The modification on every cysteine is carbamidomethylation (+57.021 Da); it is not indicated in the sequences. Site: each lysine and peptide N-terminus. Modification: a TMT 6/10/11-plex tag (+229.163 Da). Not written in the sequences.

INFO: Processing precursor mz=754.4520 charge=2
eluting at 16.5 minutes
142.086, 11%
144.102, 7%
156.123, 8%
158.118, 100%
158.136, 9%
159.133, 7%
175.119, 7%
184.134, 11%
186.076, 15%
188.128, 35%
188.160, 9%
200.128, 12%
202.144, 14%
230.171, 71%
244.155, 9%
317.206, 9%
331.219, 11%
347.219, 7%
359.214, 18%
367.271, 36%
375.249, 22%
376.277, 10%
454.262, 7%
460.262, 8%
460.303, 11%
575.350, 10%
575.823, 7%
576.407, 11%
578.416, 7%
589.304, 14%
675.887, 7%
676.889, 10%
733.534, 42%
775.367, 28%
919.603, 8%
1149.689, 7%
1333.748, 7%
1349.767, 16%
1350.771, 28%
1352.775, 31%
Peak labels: 230.171 (tag ion) | 733.534 (y(2)) | 775.367 (b(5)) | 359.214 (b(1)) | 589.304 (b(3)) | 331.219 (a(1)) | 460.303 (y(4)^2) | 376.277 (y(1)) | 575.350 (y(6)^2) | 460.262 (b(2)) | 919.603 (y(4)) | 1149.689 (y(6))
Sequence: ETEADKK - 0.98
PTMs: only the fixed ones
Elemental formula: C57[13C]12H117N12[15N]3O21
Precursor error: +2.1 ppm
Explained intensity: 34%
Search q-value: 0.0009
From protein: Large ribosomal subunit protein mL46 (Mrpl46, Q9EQI8)
Residues: 135-141
Precursor neutral mass: 1506.889 Da

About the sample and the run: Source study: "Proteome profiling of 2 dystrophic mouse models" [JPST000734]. Species of origin: Mus musculus. Recorded for this sample: strain: C57BL/6 background; material: tibialis anterior muscle; health: mixed: healthy and Duchenne muscular dystrophy models; time: 80 weeks of age; multiplexed genotypes: wild type, mdx, mdx52 (3 mice each); fraction: IEF fraction 62. The sample was digested using trypsin. Acquisition: HCD on Q Exactive.